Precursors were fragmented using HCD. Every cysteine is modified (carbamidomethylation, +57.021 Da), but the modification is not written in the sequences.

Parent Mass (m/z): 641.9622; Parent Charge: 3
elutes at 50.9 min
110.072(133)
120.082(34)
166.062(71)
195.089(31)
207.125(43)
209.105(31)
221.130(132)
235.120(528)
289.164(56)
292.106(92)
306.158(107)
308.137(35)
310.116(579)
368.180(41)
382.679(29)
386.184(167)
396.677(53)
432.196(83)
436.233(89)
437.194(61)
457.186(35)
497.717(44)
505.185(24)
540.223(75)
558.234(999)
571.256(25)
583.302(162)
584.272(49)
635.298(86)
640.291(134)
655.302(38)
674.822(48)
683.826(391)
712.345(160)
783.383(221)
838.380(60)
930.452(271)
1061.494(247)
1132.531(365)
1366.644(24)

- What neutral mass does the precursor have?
  Taking the proton mass 1.00728 off the m/z and then multiplying by 3 gives 1922.865 Da.

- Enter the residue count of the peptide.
  The peptide has 17 residues.

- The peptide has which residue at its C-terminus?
  R = arginine.

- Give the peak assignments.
  y3 +GGR = 289.164 | y4 +F = 436.233 | y5 +F = 583.302 | y6 +E = 712.345 | y7 +A = 783.383 | y8 +F = 930.452 | y9 +M = 1061.494 | y10 +A = 1132.531 | y11++ +H = 635.298 | y12 +P = 1366.644 | y12++ = 683.826 | y15++ +HGD = 838.380 | b3 +TFH = 386.184 | b5 +GD = 558.234 | b7++ +PH = 396.677 | b8++ +A = 432.196 | b9++ +M = 497.717 | b10++ +F = 571.256 | y12-H2O++ = 674.822 | b5-H2O = 540.223 | a2 = 221.130 | internal HG = 195.089 | internal PH-CO = 207.125 | internal HA = 209.105 | internal PH = 235.120 | internal PHA = 306.158 | internal HGD = 310.116 | internal FHGD = 457.186 | internal PHAMF = 584.272 | internal PHAMFA = 655.302 | immonium H = 110.072 | immonium F = 120.082

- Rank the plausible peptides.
  #1 TFHGDPHAMFAEFFGGR 0.99

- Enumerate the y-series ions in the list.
  y3, y4, y5, y6, y7, y8, y9, y10, y11, y12 and y15.